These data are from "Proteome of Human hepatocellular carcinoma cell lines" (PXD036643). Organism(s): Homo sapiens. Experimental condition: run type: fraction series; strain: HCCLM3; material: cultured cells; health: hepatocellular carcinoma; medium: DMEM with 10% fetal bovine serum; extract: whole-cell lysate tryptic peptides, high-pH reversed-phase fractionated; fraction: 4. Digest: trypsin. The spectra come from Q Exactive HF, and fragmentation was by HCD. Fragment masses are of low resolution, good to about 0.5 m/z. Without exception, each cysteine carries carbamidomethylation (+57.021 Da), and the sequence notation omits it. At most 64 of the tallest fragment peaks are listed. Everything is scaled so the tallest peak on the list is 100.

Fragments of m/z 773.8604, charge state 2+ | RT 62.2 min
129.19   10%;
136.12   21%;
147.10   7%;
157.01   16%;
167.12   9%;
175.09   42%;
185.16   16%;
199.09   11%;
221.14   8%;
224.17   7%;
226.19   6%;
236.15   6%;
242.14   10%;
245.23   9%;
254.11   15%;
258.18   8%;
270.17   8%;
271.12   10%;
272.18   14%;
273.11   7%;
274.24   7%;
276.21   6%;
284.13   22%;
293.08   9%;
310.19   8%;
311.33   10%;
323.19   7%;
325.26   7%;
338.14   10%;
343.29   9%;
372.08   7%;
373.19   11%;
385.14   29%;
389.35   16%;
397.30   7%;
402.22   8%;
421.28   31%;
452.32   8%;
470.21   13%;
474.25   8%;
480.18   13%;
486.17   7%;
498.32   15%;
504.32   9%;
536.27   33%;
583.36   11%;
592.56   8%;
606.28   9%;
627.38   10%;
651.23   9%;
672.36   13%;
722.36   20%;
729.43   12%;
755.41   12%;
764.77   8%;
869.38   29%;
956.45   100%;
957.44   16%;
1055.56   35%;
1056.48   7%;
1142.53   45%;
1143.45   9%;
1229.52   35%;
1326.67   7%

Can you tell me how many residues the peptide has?
Length: 14 residues.

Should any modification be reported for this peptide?
Negative.

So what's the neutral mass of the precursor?
The neutral mass is 1545.706 Da, from (m/z − 1.00728) × 2.

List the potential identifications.
YGPSSVSFADDFVR (prob. 99%)

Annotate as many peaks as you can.
175.09 y1, 421.28 y3, 536.27 y4, 651.23 y5, 722.36 y6, 869.38 y7, 956.45 y8, 1055.56 y9, 1142.53 y10, 1229.52 y11, 1326.67 y12, 221.14 b2, 157.01 y1-H2O, 606.28 y11-H2O++, 474.25 b5-H2O, 764.77 prec-H2O++, 957.44 y8 13C, 1056.48 y9 13C, 1143.45 y10 13C

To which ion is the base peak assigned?
Ion: y8. m/z: 956.45. Corresponds to the last 8 residues (SFADDFVR), charge 1+.